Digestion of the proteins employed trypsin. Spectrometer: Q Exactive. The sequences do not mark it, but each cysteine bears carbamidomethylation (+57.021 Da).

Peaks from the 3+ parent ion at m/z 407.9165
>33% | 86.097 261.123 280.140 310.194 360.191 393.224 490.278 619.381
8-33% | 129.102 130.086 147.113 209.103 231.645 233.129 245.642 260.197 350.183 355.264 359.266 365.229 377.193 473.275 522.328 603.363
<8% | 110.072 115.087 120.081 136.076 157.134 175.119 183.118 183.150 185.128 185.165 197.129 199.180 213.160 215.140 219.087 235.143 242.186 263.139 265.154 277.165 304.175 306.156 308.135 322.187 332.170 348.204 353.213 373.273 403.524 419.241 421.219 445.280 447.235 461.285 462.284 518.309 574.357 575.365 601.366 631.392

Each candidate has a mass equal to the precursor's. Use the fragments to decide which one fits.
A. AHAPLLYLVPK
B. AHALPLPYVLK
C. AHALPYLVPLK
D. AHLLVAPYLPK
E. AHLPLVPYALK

Choose B, AHALPLPYVLK. b and y ions matched to peaks: 9 for A, 12 for B, 7 for C, 3 for D and 6 for E.

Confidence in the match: 99%
Peak assignments:
ion	m/z
immonium L/I	86.097
immonium H	110.072
y1-H2O+	129.102
y1-NH3+	130.086
immonium Y	136.076
y1+	147.113
internal-AL-CO	157.134
internal-AL	185.128
internal-VL-CO	185.165
b2+	209.103
internal-VL	213.160
internal-PY-CO	233.129
internal-YV-CO	235.143
y2-H2O+	242.186
b5++	245.642
y2+	260.197
internal-PY	261.123
internal-YV	263.139
b3+	280.140
y5++	310.194
internal-HAL	322.187
y3+	359.266
internal-PYV	360.191
a4+	365.229
b4+	393.224
internal-HALP	419.241
a5+	462.284
internal-LPYV	473.275
b5+	490.278
y4+	522.328
a6+	575.365
b6+	603.363
y5+	619.381